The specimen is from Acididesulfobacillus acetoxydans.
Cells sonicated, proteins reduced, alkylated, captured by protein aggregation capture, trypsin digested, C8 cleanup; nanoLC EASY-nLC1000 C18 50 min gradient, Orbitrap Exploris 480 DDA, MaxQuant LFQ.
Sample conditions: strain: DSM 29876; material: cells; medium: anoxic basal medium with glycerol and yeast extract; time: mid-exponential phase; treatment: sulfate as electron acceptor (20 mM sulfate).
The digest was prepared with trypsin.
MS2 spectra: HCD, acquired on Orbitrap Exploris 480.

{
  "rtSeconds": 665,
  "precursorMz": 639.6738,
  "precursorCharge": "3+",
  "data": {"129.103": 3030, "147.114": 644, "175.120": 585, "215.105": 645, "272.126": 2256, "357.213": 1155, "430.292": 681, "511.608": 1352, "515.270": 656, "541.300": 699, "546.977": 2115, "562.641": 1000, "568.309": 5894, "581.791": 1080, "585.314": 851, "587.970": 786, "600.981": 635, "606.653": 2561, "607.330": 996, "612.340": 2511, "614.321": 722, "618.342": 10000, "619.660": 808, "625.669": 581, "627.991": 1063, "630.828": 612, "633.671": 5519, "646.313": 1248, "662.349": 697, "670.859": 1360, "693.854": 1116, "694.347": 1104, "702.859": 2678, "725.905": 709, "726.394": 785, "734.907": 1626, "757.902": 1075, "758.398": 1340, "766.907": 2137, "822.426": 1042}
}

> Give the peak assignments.
ion	m/z
y1	175.120
y3	430.292
y10 2+	581.791
y11 2+	646.313
y12 2+	702.859
y13 2+	766.907
y15 3+	568.309
y16 3+	606.653
b2	215.105
b3	272.126
b15 2+	822.426
y11-CH4SO 2+	614.321
y12-CH4SO 2+	670.859
y12-H2O 2+	693.854
y12-NH3 2+	694.347
y13-CH4SO 2+	734.907
y13-H2O 2+	757.902
y13-NH3 2+	758.398
p-CH4SO 3+	618.342
p-H2O 3+	633.671

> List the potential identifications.
VDGIKLEGGREM[Oxidation]ADRVR, 99%